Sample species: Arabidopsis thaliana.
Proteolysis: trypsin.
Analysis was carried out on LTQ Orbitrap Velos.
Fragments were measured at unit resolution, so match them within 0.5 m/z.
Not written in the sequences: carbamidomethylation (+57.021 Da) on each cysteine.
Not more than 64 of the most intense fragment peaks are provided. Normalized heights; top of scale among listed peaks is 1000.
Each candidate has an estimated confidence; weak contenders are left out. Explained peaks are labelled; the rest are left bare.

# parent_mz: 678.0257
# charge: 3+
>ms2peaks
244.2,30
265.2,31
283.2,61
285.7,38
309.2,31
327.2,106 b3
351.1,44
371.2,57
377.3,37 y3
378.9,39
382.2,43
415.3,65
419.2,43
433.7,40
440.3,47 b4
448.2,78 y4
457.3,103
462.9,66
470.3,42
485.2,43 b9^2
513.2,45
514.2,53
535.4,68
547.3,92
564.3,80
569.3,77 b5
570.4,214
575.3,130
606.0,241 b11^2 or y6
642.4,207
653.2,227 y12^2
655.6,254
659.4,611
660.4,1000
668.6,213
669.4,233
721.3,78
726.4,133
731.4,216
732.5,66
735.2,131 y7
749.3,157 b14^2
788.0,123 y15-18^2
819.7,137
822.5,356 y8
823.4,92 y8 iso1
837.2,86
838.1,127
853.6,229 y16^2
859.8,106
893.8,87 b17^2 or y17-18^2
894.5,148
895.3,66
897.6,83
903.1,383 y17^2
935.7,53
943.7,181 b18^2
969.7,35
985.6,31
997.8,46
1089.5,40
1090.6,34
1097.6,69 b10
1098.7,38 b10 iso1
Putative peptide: NIVLEGTLEQISEASAMVK (99%)
PTMs: none
Elemental formula: C87H150N22O31S
Calculated monoisotopic mass: 2031.0558 Da
Error: -0.3 ppm
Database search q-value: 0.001
Precursor neutral mass: 2031.055 Da
Order not fixed by the main ion series: N1-I2, G6-T7, L8-E9, E13-A14, M17-V18